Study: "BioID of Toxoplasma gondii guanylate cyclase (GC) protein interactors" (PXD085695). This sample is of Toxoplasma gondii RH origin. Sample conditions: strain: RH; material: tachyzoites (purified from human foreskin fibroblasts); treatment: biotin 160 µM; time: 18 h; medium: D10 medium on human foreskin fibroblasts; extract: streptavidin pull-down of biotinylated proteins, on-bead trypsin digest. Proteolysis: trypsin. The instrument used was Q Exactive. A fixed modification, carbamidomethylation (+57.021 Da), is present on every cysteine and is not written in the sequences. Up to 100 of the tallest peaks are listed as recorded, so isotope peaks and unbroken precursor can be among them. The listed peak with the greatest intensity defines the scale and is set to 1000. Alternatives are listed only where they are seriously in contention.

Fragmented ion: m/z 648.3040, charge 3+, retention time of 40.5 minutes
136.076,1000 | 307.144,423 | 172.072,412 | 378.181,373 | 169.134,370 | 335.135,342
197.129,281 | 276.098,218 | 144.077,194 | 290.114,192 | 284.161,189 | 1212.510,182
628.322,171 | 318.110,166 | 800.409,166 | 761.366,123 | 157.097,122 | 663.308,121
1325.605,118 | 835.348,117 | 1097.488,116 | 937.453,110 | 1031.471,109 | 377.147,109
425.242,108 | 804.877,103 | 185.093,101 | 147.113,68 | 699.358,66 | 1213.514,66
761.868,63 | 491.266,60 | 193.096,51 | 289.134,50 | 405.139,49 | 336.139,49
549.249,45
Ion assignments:
y1 +K: 147.113
y2 +C: 307.144
y3 +A: 378.181
y4 +I: 491.266
y5 +H: 628.322
y6 +A: 699.358
y7 +T: 800.409
y8 +H: 937.453
y9 +C: 1097.488
y9++: 549.249
y10 +D: 1212.510
y11 +I: 1325.605
y11++: 663.308
y13++ +PV: 761.366
y14++ +S: 804.877
b2 +NG: 172.072
b3 +Y: 335.135
y2-H2O: 289.134
y2-NH3: 290.114
b3-NH3: 318.110
b4-NH3: 405.139
a2: 144.077
internal-SP-CO: 157.097
internal-PV-CO: 169.134
internal-SP: 185.093
internal-PV: 197.129
internal-SPV: 284.161
internal-PVID: 425.242
Imm-Y: 136.076
b3 M+1: 336.139
y13++ M+1: 761.868
y10 M+1: 1213.514
Possible identities:
  NGYSPVIDCHTAHIACK, confident, 99%
Modifications: only the fixed ones
Formula: C82H127N25O26S2
Monoisotopic mass: 1941.8826 Da
Error: +3.9 ppm
Explained intensity: 91%
Backbone bonds with an ion: 14 of 16
Taxon: Toxoplasma gondii
Measured neutral mass: 1941.890 Da
Order not shown by the fragments: N1-G2, P5-V6